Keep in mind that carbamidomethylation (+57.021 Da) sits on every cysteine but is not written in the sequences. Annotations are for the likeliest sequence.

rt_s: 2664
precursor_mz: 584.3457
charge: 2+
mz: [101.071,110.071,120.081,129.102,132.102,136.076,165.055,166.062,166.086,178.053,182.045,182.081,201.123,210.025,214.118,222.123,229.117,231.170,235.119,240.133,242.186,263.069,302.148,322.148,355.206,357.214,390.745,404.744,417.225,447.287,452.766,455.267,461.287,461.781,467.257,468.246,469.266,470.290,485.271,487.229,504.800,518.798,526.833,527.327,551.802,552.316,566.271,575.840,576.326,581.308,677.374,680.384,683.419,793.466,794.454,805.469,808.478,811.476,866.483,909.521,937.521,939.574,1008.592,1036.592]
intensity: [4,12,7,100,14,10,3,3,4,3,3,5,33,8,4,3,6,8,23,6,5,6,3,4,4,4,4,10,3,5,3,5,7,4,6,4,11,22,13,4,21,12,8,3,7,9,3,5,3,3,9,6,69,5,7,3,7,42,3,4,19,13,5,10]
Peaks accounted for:
m/z 101.07: Imm-Q
m/z 132.10: y1
m/z 201.12: a2
m/z 229.12: b2
m/z 231.17: y2
m/z 242.19: int(LK)
m/z 357.21: b3
m/z 461.78: y9-17^2
m/z 467.26: b4-18
m/z 468.25: b4-17
m/z 469.27: b9^2
m/z 470.29: y9^2
m/z 485.27: b4
m/z 518.80: b10^2
m/z 526.83: y10^2
m/z 683.42: y7
m/z 794.45: y8-17
m/z 811.48: y8
m/z 866.48: b8
m/z 909.52: a9
m/z 937.52: b9
m/z 939.57: y9
m/z 1008.59: a10
m/z 1036.59: b10
Peptide call: DLKQPRGAAVL [0.99]
Molecular formula: C51H90N16O15 | Calculated mass: 1166.6772 Da | Backbone bonds with an ion: 7 of 10 | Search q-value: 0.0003 | Protein: Alpha-methylacyl-CoA racemase (AMACR, Q9UHK6) | Location: 56-66 | Taxon: Homo sapiens | Precursor neutral mass: 1166.677 Da | Stretches of unproven order: P5-A8

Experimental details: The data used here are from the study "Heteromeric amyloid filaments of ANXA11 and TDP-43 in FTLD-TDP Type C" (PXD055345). Derived from Homo sapiens. Conditions of this sample: material: prefrontal cortex, sarkosyl-insoluble filament extract; clinical group: FTLD-TDP type C; extract: sarkosyl-insoluble, chymotrypsin digest; fraction: 3. Digestion enzyme: chymotrypsin. The instrument in this experiment was Q Exactive Plus; ions were fragmented by HCD.